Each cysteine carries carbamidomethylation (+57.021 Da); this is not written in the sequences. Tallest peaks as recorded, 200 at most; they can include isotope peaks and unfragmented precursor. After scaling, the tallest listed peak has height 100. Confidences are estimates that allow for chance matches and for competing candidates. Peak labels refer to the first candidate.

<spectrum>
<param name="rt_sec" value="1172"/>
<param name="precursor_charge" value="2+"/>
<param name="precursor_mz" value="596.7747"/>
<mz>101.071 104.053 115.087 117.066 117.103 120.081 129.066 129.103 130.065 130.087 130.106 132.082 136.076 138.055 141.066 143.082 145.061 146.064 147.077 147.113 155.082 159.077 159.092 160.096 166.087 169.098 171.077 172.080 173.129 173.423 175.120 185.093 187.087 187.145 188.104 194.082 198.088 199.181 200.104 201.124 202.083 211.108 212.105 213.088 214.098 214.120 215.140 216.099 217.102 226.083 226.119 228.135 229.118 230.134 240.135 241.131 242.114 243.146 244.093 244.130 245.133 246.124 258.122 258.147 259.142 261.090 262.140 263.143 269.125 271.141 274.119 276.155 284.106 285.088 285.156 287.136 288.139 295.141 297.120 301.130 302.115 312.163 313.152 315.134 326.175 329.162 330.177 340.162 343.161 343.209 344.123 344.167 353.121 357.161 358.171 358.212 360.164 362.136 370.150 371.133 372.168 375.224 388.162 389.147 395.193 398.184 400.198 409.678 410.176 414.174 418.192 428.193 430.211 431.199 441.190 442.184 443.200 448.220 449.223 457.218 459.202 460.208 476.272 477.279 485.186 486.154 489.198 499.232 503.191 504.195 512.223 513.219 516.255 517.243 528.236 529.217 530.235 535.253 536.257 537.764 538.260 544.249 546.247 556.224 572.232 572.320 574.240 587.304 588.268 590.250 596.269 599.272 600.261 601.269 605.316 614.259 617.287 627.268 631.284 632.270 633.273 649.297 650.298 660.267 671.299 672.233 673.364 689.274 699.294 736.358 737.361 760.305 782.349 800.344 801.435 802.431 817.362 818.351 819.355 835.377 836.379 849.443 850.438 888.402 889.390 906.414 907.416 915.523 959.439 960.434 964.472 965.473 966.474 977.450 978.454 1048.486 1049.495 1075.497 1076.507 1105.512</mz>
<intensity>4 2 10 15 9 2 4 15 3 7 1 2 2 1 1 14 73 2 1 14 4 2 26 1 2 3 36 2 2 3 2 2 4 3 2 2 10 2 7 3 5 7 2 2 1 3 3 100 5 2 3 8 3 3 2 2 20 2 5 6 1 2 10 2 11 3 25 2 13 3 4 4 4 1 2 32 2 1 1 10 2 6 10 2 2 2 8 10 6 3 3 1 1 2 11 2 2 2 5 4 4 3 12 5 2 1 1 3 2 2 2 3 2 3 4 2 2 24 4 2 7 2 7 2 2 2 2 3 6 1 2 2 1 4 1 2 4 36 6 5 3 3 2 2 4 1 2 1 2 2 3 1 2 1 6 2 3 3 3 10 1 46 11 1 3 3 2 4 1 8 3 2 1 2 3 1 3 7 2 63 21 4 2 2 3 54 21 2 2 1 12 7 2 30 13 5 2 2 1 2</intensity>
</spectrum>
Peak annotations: y1 (147.113), y2 (262.140), y3 (448.220), y4 (535.253), y5 (649.297), y6 (835.377), y6(2+) (418.192), y7 (906.414), y8 (977.450), y9 (1048.486), y10 (1105.512), b2 (145.061), b3 (216.099), b4 (287.136), b5 (358.171), b6 (544.249), y1-H2O (129.103), y1-NH3 (130.087), y2-H2O (244.130), y3-H2O (430.211), y4-H2O (517.243), y5-H2O (631.284), y5-NH3 (632.270), y6-H2O (817.362), y6-NH3 (818.351), y6-NH3(2+) (409.678), y7-H2O (888.402), y7-NH3 (889.390), y8-H2O (959.439), b3-H2O (198.088), b4-H2O (269.125), b5-H2O (340.162), a2 (117.066), a3 (188.104), a4 (259.142), a5 (330.177), a6 (516.255), internal GA-CO (101.071), internal AA-CO (115.087), internal GA (129.066), internal AA (143.082), internal GAA (200.104), internal NS (202.083), internal AAA (214.120), internal SW-CO (246.124), internal AW (258.122), internal GAAA (271.141), internal SW (274.119), internal WN (301.130), internal WD (302.115), internal AAW (329.162), internal WNS-H2O (370.150), internal SWD-H2O (371.133), internal AWN (372.168), internal WNS (388.162), internal SWD (389.147), internal AAAW (400.198), internal AWNS (459.202), internal NSWD (503.191), internal WNSW (574.240), immonium W (159.092), y1-H2O+i (130.106), b2+i (146.064), immonium W+i (160.096), b3+i (217.102), y2-H2O+i (245.133), y2+i (263.143), b4+i (288.139), y6-NH3(2+)+i (410.176), y3+i (449.223), internal AWNS+i (460.208), internal NSWD+i (504.195), y4+i (536.257), y5-NH3+i (633.273), y5+i (650.298), y6-NH3+i (819.355), y6+i (836.379), y7+i (907.416), y8-H2O+i (960.434), y8+i (978.454), y9+i (1049.495)
Proposed peptides:
* SGAAAWNSWDK: 0.99
Modified residues: none
Molecular formula: C53H73N15O17
Monoisotopic mass: 1191.5309 Da
Mass error: +3.3 ppm
Explained intensity: 70%
Backbone bonds with an ion: 10 of 10
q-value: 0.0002
Probably mixed in: VQDIMETVEK [z=2] - b2 (228.135), y2 (276.155), b3 (343.161), y3 (375.224), y4 (476.272), y5 (605.316), y6 (736.358), y7 (849.443), y8 (964.472)

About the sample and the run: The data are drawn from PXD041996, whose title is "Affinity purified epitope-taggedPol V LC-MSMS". This sample is of Arabidopsis thaliana origin. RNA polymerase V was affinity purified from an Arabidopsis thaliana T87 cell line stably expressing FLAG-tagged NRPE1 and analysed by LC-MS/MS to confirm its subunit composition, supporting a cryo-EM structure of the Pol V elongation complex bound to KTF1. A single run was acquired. Sample details: strain: T87 cell line; material: cultured cells; genotype: stably expressing 3xFLAG-10xHis-NRPE1 and GFP; extract: anti-FLAG affinity purified Pol V complex; medium: JPL3 medium. The proteins were cleaved with trypsin. Tandem mass spectra were obtained on Q Exactive by means of HCD fragmentation.